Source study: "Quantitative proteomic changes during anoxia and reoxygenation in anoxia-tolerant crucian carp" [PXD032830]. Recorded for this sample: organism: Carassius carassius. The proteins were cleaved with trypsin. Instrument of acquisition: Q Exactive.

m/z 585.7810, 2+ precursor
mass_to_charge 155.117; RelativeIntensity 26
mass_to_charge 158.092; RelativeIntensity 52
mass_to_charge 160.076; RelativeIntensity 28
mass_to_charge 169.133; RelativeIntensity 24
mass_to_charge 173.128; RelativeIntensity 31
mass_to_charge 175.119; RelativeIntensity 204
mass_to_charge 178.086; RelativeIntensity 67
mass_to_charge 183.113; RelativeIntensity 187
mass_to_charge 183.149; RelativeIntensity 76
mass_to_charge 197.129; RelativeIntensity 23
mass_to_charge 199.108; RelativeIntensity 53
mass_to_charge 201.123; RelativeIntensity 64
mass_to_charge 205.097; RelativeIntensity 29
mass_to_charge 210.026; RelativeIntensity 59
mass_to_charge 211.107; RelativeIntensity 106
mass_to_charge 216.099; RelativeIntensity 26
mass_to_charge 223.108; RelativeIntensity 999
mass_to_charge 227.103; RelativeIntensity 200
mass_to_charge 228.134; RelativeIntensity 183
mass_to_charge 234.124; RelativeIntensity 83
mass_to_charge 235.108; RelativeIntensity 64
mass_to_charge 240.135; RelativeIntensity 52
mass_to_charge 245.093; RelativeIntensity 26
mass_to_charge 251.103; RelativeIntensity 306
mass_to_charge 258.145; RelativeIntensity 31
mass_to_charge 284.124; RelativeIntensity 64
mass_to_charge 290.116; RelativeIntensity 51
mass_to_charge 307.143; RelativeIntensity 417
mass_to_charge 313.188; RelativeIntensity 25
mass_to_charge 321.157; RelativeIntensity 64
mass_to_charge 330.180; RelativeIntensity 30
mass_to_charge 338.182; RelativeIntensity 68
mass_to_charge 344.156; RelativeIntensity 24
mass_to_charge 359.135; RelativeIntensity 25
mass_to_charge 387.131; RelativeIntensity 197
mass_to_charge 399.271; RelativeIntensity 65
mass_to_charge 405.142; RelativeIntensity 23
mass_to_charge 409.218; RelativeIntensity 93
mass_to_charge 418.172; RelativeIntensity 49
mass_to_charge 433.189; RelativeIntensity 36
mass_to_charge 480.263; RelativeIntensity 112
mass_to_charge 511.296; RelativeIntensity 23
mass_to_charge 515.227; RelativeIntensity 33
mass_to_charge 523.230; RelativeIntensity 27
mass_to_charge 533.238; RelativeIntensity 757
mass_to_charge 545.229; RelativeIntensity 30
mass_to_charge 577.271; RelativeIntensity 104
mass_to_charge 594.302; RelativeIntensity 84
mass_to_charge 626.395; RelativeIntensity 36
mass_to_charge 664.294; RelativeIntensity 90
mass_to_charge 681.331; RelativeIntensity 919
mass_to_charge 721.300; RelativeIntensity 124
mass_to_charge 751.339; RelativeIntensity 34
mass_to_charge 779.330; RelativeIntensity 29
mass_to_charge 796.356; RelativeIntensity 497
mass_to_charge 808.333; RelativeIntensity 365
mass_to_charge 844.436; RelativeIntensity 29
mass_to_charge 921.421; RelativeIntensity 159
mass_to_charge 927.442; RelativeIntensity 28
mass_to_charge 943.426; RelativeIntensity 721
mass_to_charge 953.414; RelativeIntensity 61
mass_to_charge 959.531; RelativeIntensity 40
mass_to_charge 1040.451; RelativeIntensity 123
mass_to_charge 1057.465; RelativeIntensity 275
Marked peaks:
175.119,y1
338.182,y2
409.218,y3
594.302,y5
681.331,y6
796.356,y7
943.426,y8
1057.465,y9
228.134,b2
158.092,y1-NH3
321.157,y2-NH3
779.330,y7-NH3
1040.451,y9-NH3
211.107,b2-NH3
235.108,int. AY
344.156,int. SNAA
Putative peptide: INFDSNAAYR, probability 99%
Modified residues: none | Calculated mass: 1169.5465 Da | Mass error: +0.8 ppm | Bond coverage: 8 of 9 | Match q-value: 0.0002 | Order taken from the database: N6-A7